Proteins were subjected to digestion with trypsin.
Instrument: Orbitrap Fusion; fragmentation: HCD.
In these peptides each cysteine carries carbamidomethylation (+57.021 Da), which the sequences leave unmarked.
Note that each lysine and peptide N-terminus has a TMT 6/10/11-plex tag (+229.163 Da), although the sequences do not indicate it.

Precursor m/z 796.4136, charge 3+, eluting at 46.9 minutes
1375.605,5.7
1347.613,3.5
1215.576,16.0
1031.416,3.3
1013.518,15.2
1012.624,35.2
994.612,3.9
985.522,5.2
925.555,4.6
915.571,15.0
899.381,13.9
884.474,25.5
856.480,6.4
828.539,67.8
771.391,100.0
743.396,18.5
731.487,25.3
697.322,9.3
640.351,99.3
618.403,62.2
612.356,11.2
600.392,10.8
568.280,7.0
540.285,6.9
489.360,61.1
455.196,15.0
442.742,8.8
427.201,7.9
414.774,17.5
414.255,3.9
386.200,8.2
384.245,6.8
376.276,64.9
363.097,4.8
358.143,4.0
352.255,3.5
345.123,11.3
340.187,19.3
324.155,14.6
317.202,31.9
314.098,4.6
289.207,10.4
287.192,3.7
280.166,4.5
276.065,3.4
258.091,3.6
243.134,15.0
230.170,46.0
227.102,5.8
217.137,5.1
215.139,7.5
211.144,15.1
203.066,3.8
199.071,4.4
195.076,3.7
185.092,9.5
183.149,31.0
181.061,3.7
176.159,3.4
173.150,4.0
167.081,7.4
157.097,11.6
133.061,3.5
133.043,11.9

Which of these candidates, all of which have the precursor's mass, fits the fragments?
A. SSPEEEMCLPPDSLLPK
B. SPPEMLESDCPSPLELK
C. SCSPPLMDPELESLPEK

It's B: SPPEMLESDCPSPLELK. Looking at matched b and y ions, we get 2 for A, 16 for B and 2 for C.

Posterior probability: 99%
What each peak is:
133.043: Imm-C(cam)
157.097: int(PS-CO)
167.081: int(PS-H2O)
183.149: int(PL-CO)
185.092: int(PS)
203.066: int(SD)
211.144: int(PL)
215.139: int(LE-CO)
227.102: int(PE)
230.170: tag ion
243.134: int(LE)
258.091: int(CP)
276.065: int(DC)
289.207: a1
317.202: b1
324.155: int(PPE)
340.187: int(PLE)
345.123: int(CPS)
358.143: int(PEM)
363.097: int(SDC)
376.276: y1
414.255: b2
414.774: y5++
455.196: int(PPEM)
489.360: y2
568.280: int(PPEML)
600.392: y3-H2O
612.356: a4
618.403: y3
640.351: b4
697.322: int(PPEMLE)
731.487: y4
743.396: a5
771.391: b5
828.539: y5
856.480: a6
884.474: b6
915.571: y6
985.522: a7
994.612: y7-H2O
1012.624: y7
1013.518: b7
1215.576: b9
1347.613: a10
1375.605: b10